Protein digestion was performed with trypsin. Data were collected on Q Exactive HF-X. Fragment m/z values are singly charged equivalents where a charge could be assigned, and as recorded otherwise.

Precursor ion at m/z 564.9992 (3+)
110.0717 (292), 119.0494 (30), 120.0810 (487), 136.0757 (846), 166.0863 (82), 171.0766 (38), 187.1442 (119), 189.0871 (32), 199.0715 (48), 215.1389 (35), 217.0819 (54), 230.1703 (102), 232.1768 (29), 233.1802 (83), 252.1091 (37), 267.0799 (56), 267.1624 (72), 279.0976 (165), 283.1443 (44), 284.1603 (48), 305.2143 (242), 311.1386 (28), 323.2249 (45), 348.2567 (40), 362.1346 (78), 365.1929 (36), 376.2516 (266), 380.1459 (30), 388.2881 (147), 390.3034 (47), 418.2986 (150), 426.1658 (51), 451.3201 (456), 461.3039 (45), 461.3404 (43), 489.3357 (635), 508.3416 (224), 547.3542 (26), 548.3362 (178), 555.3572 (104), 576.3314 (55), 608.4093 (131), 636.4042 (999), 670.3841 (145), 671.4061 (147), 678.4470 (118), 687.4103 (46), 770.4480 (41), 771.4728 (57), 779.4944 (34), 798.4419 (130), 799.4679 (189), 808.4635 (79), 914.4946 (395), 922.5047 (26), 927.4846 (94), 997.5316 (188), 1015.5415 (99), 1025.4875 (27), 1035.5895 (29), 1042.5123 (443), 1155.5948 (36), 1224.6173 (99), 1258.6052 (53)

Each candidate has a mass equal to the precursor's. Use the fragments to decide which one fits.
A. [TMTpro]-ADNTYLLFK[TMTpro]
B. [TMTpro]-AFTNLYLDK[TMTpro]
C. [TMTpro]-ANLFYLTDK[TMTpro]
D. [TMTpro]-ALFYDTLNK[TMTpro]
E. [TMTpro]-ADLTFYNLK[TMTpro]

Best fit: D

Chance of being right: 99%
Annotation: 451.3201: y(1), 678.4470: y(3), 779.4944: y(4), 376.2516: b(1), 489.3357: b(2), 636.4042: b(3), 799.4679: b(4), 914.4946: b(5), 1015.5415: b(6), 547.3542: y(2)-H2O, 548.3362: y(2)-NH3, 997.5316: b(6)-H2O, 348.2567: a(1), 461.3404: a(2), 608.4093: a(3), 771.4728: a(4), 187.1442: internal-TL-CO, 189.0871: internal-DT-CO, 199.0715: internal-DT-H2O, 215.1389: internal-TL, 217.0819: internal-DT, 279.0976: internal-YD, 283.1443: internal-FY-CO, 311.1386: internal-FY, 362.1346: internal-YDT-H2O, 380.1459: internal-YDT, 426.1658: internal-FYD, 120.0810: F immonium, 136.0757: Y immonium, 305.2143: tag ion